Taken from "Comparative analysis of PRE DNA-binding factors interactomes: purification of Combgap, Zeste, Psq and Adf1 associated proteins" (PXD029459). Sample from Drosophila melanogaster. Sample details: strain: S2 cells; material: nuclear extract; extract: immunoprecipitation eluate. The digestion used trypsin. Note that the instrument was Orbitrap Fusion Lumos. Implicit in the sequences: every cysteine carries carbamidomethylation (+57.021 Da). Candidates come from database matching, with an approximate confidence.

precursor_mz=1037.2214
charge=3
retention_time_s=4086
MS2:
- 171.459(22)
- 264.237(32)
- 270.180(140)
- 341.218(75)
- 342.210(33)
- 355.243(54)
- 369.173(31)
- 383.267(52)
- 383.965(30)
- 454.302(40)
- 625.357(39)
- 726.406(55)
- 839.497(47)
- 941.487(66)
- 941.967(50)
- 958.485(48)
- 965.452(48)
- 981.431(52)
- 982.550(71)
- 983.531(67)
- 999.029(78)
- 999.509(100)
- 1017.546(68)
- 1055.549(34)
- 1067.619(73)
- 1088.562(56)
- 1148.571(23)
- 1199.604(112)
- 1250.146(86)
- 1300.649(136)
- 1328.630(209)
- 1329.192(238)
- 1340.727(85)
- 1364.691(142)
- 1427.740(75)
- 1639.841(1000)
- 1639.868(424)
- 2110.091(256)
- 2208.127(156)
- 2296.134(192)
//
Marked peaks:
270.18  b3
383.27  b4
454.30  b5
625.36  y5
726.41  y6
839.50  y7
941.49  y17 2+
982.55  b11-H2O
1055.55  y19 2+
1067.62  y9
1340.73  y12
1639.84  y15
2110.09  y19
Best candidate: VGILAGTTTSVLDELPDSTTAEVLTHIVEK, 90%
Molecular formula: C136H229N33O49 | Theoretical neutral mass: 3108.6442 Da | Mass error: -0.6 ppm | Share of listed intensity explained: 43% | Organism: Drosophila melanogaster | Precursor neutral mass: 3108.642 Da